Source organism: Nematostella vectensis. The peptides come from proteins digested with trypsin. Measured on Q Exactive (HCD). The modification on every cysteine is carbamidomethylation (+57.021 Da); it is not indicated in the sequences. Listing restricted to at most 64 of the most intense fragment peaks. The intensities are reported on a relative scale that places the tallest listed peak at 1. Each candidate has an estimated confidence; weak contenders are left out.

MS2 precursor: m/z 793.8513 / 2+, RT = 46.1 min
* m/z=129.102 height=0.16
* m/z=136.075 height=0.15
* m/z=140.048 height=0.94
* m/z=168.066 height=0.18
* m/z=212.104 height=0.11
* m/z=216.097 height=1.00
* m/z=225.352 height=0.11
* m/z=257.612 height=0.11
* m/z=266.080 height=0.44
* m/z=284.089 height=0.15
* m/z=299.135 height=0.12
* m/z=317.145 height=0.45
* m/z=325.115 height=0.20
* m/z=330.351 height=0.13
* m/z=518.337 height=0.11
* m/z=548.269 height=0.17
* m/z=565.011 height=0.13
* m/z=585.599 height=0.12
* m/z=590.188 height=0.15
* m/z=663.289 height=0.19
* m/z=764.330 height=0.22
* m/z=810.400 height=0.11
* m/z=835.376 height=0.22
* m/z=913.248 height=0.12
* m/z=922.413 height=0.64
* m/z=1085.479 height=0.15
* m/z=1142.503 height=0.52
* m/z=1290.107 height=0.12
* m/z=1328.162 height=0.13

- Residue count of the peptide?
  The peptide has 15 residues.

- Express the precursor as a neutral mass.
  By the relation M = (m/z − 1.00728) × 2, M is 1585.688 Da.

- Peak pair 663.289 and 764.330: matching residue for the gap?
  The residue matching the gap of 101.041 is threonine (T), residue mass 101.048.

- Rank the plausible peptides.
  TNTQGYSATDKGSQE - 0.99

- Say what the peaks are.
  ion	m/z
Imm-Y	136.075
b2	216.097
b3-H2O	299.135
b3	317.145
y5	548.269
y6	663.289
y7	764.330
y8	835.376
y9	922.413
y10	1085.479
y11	1142.503